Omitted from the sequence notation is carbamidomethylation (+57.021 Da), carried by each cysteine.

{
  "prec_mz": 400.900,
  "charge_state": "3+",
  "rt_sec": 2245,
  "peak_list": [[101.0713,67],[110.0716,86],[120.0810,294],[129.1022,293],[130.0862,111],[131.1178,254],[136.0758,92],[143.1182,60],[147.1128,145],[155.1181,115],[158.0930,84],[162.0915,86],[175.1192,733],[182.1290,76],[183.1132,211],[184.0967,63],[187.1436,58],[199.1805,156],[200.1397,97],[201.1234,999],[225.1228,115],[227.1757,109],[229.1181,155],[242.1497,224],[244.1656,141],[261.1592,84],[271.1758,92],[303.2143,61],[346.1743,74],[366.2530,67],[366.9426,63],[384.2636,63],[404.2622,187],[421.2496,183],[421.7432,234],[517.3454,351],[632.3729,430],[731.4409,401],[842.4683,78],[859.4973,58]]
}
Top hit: N[+0.9840]LLQVDLTKR, probability 90%
Chemical formula: C52H93N15O17
Calculated mass: 1199.6874 Da
Intensity explained: 62%
Bond coverage: 8 of 9
Precursor neutral mass: 1199.678 Da
Fragment assignments: y1 175.1192, y2 303.2143, y3 404.2622, y4 517.3454, y5 632.3729, y6 731.4409, y7 859.4973, b2 229.1181, y1-NH3 158.0930, y7-NH3 842.4683, y7-H2O 2+ 421.2496, y7-NH3 2+ 421.7432, a2 201.1234, int(LL-CO) 199.1805, int(LL) 227.1757, int(LQ) 242.1497, imm(Q) 101.0713

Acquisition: The specimen is from Homo sapiens. Conditions of this sample: material: ejaculated spermatozoa. Enzymatic digestion was performed using trypsin. Fragmentation method: HCD.